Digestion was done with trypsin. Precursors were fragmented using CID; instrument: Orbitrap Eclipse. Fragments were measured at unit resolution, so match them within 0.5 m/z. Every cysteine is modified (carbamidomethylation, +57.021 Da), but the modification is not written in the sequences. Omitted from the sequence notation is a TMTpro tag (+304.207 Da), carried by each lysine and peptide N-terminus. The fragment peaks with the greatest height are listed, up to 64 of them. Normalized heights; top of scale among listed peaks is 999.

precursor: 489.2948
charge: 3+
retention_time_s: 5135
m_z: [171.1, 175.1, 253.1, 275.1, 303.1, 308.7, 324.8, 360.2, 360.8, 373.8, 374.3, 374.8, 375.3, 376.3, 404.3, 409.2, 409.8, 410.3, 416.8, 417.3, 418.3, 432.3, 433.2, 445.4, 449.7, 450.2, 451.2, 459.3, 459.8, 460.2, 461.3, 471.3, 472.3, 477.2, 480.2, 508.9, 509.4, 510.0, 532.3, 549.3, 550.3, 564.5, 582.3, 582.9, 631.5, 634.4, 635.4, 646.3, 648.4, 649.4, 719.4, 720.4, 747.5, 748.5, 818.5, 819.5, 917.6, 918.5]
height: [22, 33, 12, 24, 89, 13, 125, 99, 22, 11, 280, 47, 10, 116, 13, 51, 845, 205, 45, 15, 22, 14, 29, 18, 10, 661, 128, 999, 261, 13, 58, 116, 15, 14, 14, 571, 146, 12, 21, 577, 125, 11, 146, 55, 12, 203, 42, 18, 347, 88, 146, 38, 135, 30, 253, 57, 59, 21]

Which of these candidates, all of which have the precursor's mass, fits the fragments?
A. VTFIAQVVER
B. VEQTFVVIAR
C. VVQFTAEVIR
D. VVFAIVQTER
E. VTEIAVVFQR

E, that is, VTEIAVVFQR. How many b and y ions match? 2 for A, 2 for B, 4 for C, 3 for D and 15 for E.

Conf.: 99%
Peak labels:
  459.3 b6++
  409.8 b5++
  450.2 y3
  549.3 y4
  508.9 b7++
  648.4 y5
  374.3 b4++
  818.5 b5
  634.4 b3
  719.4 y6
  582.3 b8++
  747.5 b4
  451.2 y3 isotope
  324.8 y5++
  550.3 y4 isotope
  376.3 a1
  360.2 y6++
  303.1 y2
  649.4 y5 isotope
  917.6 b6
  819.5 b5 isotope
  416.8 y7++
  635.4 b3 isotope
  720.4 y6 isotope
  175.1 y1
  748.5 b4 isotope
  433.2 y3-NH3
  275.1 y4++
  918.5 b6 isotope